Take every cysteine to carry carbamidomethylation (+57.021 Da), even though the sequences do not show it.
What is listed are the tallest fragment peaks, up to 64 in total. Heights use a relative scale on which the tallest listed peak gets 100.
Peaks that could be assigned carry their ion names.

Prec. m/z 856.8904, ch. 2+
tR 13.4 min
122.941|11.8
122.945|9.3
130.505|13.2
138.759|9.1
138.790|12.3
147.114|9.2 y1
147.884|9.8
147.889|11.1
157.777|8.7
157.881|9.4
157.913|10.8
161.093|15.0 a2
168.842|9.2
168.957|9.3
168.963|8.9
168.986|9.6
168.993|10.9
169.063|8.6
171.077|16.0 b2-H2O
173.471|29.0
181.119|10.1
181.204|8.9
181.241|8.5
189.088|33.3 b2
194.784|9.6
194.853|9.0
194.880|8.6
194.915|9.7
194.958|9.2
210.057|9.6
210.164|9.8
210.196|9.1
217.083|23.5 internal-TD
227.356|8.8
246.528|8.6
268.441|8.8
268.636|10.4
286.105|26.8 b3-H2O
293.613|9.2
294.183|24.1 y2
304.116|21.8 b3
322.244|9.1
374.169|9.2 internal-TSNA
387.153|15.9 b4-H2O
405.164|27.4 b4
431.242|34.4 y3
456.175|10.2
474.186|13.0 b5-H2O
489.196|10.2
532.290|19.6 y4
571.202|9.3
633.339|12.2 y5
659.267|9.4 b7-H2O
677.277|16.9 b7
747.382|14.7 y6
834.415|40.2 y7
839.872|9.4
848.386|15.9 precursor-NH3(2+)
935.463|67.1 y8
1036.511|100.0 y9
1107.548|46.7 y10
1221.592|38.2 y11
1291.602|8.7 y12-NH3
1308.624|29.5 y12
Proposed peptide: STDTSNATTSNTTHFK - 99%
Mods: none | Molecular formula: C69H109N21O30 | Error: +0.8 ppm | Share of listed intensity explained: 64% | Protein match: S-layer protein (KsCSTR_09970, A0A6G7GLF5) | Protein positions: 943-958 | Measured neutral mass: 1711.766 Da | Termini: one end was not made by the enzyme | Residues whose order the peaks leave open: S1-T2

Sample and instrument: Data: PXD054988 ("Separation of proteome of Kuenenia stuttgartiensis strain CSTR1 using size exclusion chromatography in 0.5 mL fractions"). The origin of the sample is Candidatus Kuenenia stuttgartensis. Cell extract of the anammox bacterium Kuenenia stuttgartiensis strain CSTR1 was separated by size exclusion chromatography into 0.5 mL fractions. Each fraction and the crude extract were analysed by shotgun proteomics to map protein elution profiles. French press lysis, SEC (Superdex 200, 100 mM ammonium bicarbonate), GAPDH internal standard, DTT/IAA, trypsin digestion, C18 desalting, nano-LC-MS/MS on Orbitrap Fusion, 60 min gradient. The sample: run type: fraction series; strain: CSTR1; material: cell extract; extract: size exclusion fraction F4 (0.5 mL); fraction: F4. Peptides were generated by digestion with trypsin. Data were collected with HCD fragmentation on Orbitrap Fusion.